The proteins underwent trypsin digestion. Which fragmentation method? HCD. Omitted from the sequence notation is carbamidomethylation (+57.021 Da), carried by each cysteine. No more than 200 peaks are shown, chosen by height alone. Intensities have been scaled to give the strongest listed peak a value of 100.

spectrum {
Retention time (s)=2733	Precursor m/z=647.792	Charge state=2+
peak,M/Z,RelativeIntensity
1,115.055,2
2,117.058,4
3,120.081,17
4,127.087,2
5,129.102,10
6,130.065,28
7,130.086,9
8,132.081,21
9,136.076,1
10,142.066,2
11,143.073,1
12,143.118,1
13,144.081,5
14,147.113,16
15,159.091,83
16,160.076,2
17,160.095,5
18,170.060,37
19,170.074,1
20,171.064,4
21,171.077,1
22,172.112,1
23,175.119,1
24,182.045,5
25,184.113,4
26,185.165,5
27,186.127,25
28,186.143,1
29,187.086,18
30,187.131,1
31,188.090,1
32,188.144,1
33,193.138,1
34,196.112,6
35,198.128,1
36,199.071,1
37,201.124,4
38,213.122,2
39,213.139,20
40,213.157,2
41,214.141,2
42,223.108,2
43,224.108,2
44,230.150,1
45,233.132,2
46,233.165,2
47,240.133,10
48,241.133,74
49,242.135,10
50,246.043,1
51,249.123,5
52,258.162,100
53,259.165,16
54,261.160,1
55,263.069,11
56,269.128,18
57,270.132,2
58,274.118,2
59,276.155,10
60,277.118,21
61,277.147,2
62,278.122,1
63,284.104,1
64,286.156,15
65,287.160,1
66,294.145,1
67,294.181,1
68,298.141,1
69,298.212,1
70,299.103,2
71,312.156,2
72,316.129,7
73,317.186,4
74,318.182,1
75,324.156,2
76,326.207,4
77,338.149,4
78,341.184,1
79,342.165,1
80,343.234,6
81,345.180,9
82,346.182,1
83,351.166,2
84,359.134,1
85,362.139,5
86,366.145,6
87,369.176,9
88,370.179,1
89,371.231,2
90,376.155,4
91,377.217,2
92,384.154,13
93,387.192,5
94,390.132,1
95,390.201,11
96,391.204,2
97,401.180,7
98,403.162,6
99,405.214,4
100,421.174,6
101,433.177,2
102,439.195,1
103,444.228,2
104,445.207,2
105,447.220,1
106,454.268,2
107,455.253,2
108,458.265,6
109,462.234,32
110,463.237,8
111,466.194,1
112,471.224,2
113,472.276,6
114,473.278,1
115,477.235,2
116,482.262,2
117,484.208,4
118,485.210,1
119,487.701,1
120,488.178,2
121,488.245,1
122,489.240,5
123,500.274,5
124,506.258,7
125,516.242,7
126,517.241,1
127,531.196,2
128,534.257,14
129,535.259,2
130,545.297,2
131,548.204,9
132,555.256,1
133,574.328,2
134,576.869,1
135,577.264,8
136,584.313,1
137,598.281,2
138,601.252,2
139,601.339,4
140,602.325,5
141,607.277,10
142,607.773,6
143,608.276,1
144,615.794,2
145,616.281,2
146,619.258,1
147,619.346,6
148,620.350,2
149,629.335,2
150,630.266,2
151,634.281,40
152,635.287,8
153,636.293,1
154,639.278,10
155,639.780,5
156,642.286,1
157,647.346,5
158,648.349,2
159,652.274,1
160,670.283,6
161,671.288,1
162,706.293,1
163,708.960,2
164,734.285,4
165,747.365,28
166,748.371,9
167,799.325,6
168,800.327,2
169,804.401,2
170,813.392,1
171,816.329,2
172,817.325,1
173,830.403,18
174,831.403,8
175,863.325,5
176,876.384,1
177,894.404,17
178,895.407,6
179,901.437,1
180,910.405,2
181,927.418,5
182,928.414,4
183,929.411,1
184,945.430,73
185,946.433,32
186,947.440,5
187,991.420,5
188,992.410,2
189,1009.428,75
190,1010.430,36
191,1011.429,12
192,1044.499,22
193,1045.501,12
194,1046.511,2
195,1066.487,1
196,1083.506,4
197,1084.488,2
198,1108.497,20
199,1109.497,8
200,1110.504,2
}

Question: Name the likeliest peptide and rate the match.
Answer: WVDM(+15.99)LGDWEK (0.99)

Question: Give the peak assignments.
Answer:
| m/z | ion |
|---|---|
| 129.102 | y1-H2O |
| 130.086 | y1-NH3 |
| 147.113 | y1 |
| 159.091 | imm. W |
| 160.095 | imm. W 13C |
| 258.162 | a2 |
| 259.165 | a2 13C |
| 276.155 | y2 |
| 286.156 | b2 |
| 287.160 | b2 13C |
| 359.134 | internal-GDW |
| 362.139 | internal-VDM(+15.99) |
| 376.155 | internal-DM(+15.99)L |
| 401.180 | b3 |
| 433.177 | internal-DM(+15.99)LG |
| 439.195 | y7-NH3++ |
| 444.228 | y3-H2O |
| 445.207 | y3-NH3 |
| 462.234 | y3 |
| 463.237 | y3 13C |
| 488.178 | internal-GDWE |
| 577.264 | y4 |
| 615.794 | precursor-CH4SO++ |
| 634.281 | y5 |
| 635.287 | y5 13C |
| 636.293 | y5 13C2 |
| 639.278 | precursor-NH3++ |
| 639.780 | precursor-NH3++ 13C |
| 747.365 | y6 |
| 748.371 | y6 13C |
| 830.403 | y7-CH4SO |
| 831.403 | y7-CH4SO 13C |
| 876.384 | y7-H2O |
| 894.404 | y7 |
| 895.407 | y7 13C |
| 945.430 | y8-CH4SO |
| 946.433 | y8-CH4SO 13C |
| 947.440 | y8-CH4SO 13C2 |
| 991.420 | y8-H2O |
| 992.410 | y8-NH3 |
| 1009.428 | y8 |
| 1010.430 | y8 13C |
| 1011.429 | y8 13C2 |
| 1044.499 | y9-CH4SO |
| 1045.501 | y9-CH4SO 13C |
| 1046.511 | y9-CH4SO 13C2 |
| 1108.497 | y9 |
| 1109.497 | y9 13C |
| 1110.504 | y9 13C2 |

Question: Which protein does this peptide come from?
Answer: TBC1 domain family member 3 (TBC1D3, Q8IZP1), residues 78 to 87; it is shared, with other genes numbering 10.

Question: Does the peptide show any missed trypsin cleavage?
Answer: No, none.

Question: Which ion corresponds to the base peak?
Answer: The peak at m/z 258.162 is the ion a2, which here means the first 2 residues (WV), charge 1+, minus CO.

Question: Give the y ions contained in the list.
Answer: y1, y2, y3, y4, y5, y6, y7, y8 and y9.